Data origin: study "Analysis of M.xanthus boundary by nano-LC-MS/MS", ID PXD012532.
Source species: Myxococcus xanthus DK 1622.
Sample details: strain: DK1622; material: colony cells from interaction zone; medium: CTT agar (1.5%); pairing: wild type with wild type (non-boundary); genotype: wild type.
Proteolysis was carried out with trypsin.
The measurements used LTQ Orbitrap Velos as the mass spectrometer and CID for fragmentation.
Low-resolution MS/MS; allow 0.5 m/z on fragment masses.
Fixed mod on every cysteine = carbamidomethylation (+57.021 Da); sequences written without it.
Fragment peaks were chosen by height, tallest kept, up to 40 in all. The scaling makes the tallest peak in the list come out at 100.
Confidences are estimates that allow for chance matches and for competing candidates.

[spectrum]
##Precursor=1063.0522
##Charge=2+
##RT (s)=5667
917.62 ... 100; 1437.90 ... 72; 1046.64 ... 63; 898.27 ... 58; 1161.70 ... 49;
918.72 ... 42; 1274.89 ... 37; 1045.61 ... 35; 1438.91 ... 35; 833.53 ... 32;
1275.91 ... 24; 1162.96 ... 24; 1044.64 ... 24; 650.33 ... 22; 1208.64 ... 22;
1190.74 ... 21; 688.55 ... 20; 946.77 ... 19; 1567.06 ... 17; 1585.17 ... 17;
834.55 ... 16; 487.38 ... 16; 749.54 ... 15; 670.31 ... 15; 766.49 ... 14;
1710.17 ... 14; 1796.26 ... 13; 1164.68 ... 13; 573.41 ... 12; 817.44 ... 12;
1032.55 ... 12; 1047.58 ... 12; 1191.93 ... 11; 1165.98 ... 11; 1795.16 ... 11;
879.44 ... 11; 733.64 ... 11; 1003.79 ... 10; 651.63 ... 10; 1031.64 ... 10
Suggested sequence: AGTTPLFYLDEPGLYALQR (confidence 0.99)
Formula: C99H149N23O29
Calculated mass: 2124.0892 Da
Mass error: +0.3 ppm
Matched intensity: 74%
Source protein: Cobalamin-independent methionine synthase MetE C-terminal/archaeal domain-containing protein (MXAN_1973, Q1DAW5)
Location: 180-198
Protein's organism: Myxococcus xanthus
Neutral mass: 2124.090 Da
Residues whose order the peaks leave open: A1-T4, P5-F7, P12-L14, L17-R19
Fragment annotation: 487.38: y4 | 650.33: y5 | 670.31: b7-H2O | 688.55: b7 | 833.53: b8-H2O | 834.55: b8-H2O 13C | 898.27: y15^2 | 917.62: y8 | 918.72: y8 13C | 946.77: b9-H2O | 1046.64: y9 | 1047.58: y9 13C | 1161.70: y10 | 1190.74: b11-H2O | 1191.93: b11-H2O 13C | 1208.64: b11 | 1274.89: y11 | 1275.91: y11 13C | 1437.90: y12 | 1438.91: y12 13C | 1710.17: b16 | 1795.16: y15 | 1796.26: y15 13C